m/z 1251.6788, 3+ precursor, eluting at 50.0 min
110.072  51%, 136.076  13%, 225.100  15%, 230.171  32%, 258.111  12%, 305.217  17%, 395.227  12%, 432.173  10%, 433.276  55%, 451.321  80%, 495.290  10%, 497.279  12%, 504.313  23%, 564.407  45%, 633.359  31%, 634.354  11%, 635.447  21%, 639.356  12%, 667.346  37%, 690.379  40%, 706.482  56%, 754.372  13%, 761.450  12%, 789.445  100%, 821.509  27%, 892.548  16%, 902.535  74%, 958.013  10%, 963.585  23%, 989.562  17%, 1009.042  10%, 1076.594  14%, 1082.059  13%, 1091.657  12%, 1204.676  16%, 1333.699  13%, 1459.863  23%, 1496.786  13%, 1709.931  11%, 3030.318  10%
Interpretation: (tmtpro)-QAEGVLSSQEYVLSHTEMPGTLQAADAAIK(tmtpro)
Match probability: 90%
Modifications: a TMTpro tag on the N-terminus and a TMTpro tag on K30
Chemical formula: C151[13C]14H268N38[15N]4O54S
Monoisotopic mass: 3751.9588 Da
Error: +14.9 ppm
Intensity explained: 82%
Bonds covered: 20 of 29
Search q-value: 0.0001
Protein match: Spectrin beta chain (Sptbn2, Q68FG2)
Protein positions: 1183-1212
Taxon: Mus musculus
Explained peaks: 110.07 -> immonium H | 136.08 -> immonium Y | 225.10 -> int. SH | 258.11 -> int. QE | 305.22 -> whole tag | 432.17 -> int. SSQE | 433.28 -> b1 | 451.32 -> y1 | 504.31 -> b2 | 564.41 -> y2 | 633.36 -> b3 | 635.45 -> y3 | 690.38 -> b4 | 706.48 -> y4 | 761.45 -> a5 | 789.45 -> b5 | 821.51 -> y5 | 892.55 -> y6 | 902.54 -> b6 | 958.01 -> b15-H2O(2+) | 963.59 -> y7 | 989.56 -> b7 | 1076.59 -> b8 | 1082.06 -> b17(2+) | 1091.66 -> y8 | 1333.70 -> b10 | 1459.86 -> y12 | 1496.79 -> b11

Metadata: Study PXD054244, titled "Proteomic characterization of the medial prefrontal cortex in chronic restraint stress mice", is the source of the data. The origin of the sample is Mus musculus. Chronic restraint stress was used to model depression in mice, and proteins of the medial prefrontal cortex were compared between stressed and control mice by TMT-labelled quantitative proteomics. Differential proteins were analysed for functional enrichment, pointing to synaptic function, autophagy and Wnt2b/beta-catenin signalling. Sample conditions: material: medial prefrontal cortex. Digestion was done with trypsin. The instrument in this experiment was Orbitrap Fusion Lumos.